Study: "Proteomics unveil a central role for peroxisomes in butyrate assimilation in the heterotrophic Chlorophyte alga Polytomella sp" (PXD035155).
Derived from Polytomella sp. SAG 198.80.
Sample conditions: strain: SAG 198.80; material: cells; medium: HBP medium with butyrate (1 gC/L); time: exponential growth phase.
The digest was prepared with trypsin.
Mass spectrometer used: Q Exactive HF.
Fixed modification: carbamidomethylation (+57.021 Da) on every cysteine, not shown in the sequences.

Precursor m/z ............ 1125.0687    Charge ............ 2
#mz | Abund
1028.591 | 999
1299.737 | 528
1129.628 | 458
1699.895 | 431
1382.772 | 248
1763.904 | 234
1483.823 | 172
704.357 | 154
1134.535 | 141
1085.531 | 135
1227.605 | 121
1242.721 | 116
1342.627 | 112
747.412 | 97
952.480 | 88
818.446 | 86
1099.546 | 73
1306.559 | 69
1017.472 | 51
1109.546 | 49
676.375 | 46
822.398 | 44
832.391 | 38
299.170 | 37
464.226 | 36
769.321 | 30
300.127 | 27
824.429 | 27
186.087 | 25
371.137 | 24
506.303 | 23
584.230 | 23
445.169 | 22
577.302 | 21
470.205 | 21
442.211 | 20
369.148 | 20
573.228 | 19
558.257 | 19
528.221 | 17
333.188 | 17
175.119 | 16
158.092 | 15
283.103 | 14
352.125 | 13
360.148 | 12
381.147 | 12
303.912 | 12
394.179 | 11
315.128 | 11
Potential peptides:
1. NGQSVDTTM[+15.9949]GLTPLAGLIMGTR [confident]
PTMs: oxidation on M9; Elemental formula: C93H161N27O33S2; Theoretical neutral mass: 2248.1192 Da; Explained intensity: 71%; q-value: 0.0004; Protein: Probable acetate kinase (PPAR00522_LOCUS19293, A0A7S0VF08); Location: 230-251; Neutral mass: 2248.123 Da; Order not shown by the fragments: N1-Q3, S4-V5, D6-M9, P13-L14, G16-L17, G20-T21
Fragment assignments: 158.092 [y_1-NH3], 175.119 [y_1], 186.087 [internal-GQ], 283.103 [b_3-NH3], 300.127 [b_3], 333.188 [y_3], 369.148 [b_4-H2O], 464.226 [y_4], 577.302 [y_5], 584.230 [b_6-NH3], 747.412 [y_7], 818.446 [y_8], 1028.591 [y_10], 1129.628 [y_11], 1242.721 [y_12], 1299.737 [y_13], 1382.772 [y_14-CH4SO], 1483.823 [y_15-CH4SO], 1699.895 [y_17-CH4SO], 1763.904 [y_17]